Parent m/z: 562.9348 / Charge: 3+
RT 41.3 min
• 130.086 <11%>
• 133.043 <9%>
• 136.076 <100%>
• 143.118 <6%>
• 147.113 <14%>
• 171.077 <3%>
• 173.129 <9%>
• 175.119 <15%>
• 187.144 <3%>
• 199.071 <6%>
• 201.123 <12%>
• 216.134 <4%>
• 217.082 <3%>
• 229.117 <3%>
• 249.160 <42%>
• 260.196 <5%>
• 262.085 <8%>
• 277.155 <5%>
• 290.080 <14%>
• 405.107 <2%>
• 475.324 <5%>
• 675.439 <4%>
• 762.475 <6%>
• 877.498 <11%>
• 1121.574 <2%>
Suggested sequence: YIC(+57.02)EN(+0.98)Q(+0.98)DSISSKLK
Confidence: very high
Elemental formula: C71H115N17O28S; Theoretical neutral mass: 1685.7818 Da; Matched intensity: 87%; Bonds covered: 8 of 13; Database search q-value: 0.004; Protein match: Albumin (ALB, P02768); Location: 287-300; Organism: Homo sapiens; Measured neutral mass: 1685.783 Da
Ions assigned:
• 130.086 <11%> y1-NH3
• 133.043 <9%> imm. C(cam)
• 136.076 <100%> imm. Y
• 143.118 <6%> unknown
• 147.113 <14%> y1
• 171.077 <3%> unknown
• 173.129 <9%> int. SI-CO
• 175.119 <15%> unknown
• 187.144 <3%> unknown
• 199.071 <6%> unknown
• 201.123 <12%> int. SI
• 216.134 <4%> int. SK
• 217.082 <3%> unknown
• 229.117 <3%> unknown
• 249.160 <42%> a2
• 260.196 <5%> y2
• 262.085 <8%> int. C(+57.02)E-CO
• 277.155 <5%> b2
• 290.080 <14%> int. C(+57.02)E
• 405.107 <2%> int. C(+57.02)EN(+0.98)
• 475.324 <5%> y4
• 675.439 <4%> y6
• 762.475 <6%> y7
• 877.498 <11%> y8
• 1121.574 <2%> y10

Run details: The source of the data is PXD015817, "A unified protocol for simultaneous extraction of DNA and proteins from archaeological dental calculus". The biological source of the sample is Homo sapiens. Sample conditions: material: archaeological dental calculus. The proteins had been digested by trypsin. Mass spectrometer used: Q Exactive.